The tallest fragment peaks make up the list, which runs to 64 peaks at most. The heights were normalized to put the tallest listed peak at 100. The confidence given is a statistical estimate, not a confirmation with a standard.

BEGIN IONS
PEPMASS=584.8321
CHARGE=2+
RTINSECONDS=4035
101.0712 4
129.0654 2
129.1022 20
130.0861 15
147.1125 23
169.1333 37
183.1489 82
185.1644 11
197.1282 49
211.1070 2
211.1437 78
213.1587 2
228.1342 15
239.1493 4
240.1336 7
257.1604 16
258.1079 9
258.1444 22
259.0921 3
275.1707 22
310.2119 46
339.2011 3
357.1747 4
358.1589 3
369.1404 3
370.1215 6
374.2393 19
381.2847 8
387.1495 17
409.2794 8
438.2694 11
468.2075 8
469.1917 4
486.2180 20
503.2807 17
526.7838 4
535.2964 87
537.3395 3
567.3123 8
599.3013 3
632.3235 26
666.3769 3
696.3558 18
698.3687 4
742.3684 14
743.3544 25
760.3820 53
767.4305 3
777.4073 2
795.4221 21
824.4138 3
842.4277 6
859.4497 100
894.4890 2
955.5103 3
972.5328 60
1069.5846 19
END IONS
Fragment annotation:
- 147.1125: y1 +K
- 275.1707: y2 +Q
- 374.2393: y3 +V
- 503.2807: y4 +E
- 632.3235: y5 +E
- 760.3820: y6 +Q
- 859.4497: y7 +V
- 972.5328: y8 +L
- 1069.5846: y9 +P
- 535.2964: y9++
- 197.1282: b2 +VP
- 310.2119: b3 +L
- 409.2794: b4 +V
- 537.3395: b5 +Q
- 666.3769: b6 +E
- 795.4221: b7 +E
- 894.4890: b8 +V
- 129.1022: y1-H2O
- 130.0861: y1-NH3
- 257.1604: y2-H2O
- 258.1444: y2-NH3
- 742.3684: y6-H2O
- 743.3544: y6-NH3
- 842.4277: y7-NH3
- 955.5103: y8-NH3
- 526.7838: y9-NH3++
- 777.4073: b7-H2O
- 169.1333: a2
- 381.2847: a4
- 767.4305: a7
- 183.1489: internal-PL-CO
- 185.1644: internal-LV-CO
- 211.1437: internal-PL
- 213.1587: internal-LV
- 228.1342: internal-VQ
- 258.1079: internal-QE
- 259.0921: internal-EE
- 357.1747: internal-VQE
- 358.1589: internal-EEV
- 369.1404: internal-QEE-H2O
- 387.1495: internal-QEE
- 438.2694: internal-PLVQ
- 486.2180: internal-VQEE
- 567.3123: internal-PLVQE
- 696.3558: internal-PLVQEE
- 101.0712: imm. Q
Proposed sequence: VPLVQEEVQK
Probability correct: 0.99
Chemical formula: C52H89N13O17
Error: -0.2 ppm
Explained intensity: 96%
Backbone bonds with an ion: 9 of 9
Observed mass: 1167.650 Da
Residues the ladder does not order: none

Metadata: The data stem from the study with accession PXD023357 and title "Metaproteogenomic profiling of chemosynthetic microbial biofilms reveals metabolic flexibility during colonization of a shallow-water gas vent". Conditions of this sample: organism: microbial mat metagenome (Epsilon- and Gammaproteobacteria); material: filamentous microbial biofilm; setting: shallow-water marine gas vent, about 3 m depth; extract: total protein, Laemmli buffer and urea, in-gel trypsin digest; method: label-free nanoLC-MS/MS, C18, Q Exactive HF, data-dependent acquisition. Protease: trypsin.